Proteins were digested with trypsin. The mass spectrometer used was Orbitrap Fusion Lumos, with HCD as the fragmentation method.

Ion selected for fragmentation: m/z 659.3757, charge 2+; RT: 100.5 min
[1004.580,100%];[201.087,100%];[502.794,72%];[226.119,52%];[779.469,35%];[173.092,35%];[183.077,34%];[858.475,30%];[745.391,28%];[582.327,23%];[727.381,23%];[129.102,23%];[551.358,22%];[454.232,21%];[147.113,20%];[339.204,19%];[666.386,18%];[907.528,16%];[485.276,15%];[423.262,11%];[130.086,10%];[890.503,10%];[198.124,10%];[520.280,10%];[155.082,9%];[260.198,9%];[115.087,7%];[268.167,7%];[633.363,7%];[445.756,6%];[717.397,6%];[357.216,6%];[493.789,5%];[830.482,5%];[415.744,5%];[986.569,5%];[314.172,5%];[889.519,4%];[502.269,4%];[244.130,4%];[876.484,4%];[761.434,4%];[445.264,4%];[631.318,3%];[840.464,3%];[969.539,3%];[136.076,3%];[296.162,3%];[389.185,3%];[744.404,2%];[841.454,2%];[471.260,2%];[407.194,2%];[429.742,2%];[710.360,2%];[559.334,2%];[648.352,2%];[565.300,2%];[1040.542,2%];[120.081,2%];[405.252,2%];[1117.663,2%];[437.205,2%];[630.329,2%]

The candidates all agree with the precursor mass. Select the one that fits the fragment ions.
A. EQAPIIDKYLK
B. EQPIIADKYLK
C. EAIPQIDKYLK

Answer: C, EAIPQIDKYLK.

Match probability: 99%
Fragment annotation:
- 147.113: y1
- 260.198: y2
- 423.262: y3
- 551.358: y4
- 666.386: y5
- 779.469: y6
- 907.528: y7
- 1004.580: y8
- 502.794: y8^2+
- 1117.663: y9
- 559.334: y9^2+
- 201.087: b2
- 314.172: b3
- 129.102: y1-H2O
- 130.086: y1-NH3
- 405.252: y3-H2O
- 889.519: y7-H2O
- 890.503: y7-NH3
- 445.264: y7-H2O^2+
- 445.756: y7-NH3^2+
- 986.569: y8-H2O
- 493.789: y8-H2O^2+
- 183.077: b2-H2O
- 296.162: b3-H2O
- 1040.542: b9-H2O
- 173.092: a2
- 198.124: int(PQ-CO)
- 226.119: int(PQ)
- 244.130: int(DK)
- 339.204: int(IPQ)
- 357.216: int(IDK)
- 407.194: int(DKY)
- 454.232: int(PQID)
- 485.276: int(QIDK)
- 520.280: int(IDKY)
- 582.327: int(PQIDK)
- 745.391: int(PQIDKY)
- 136.076: imm. Y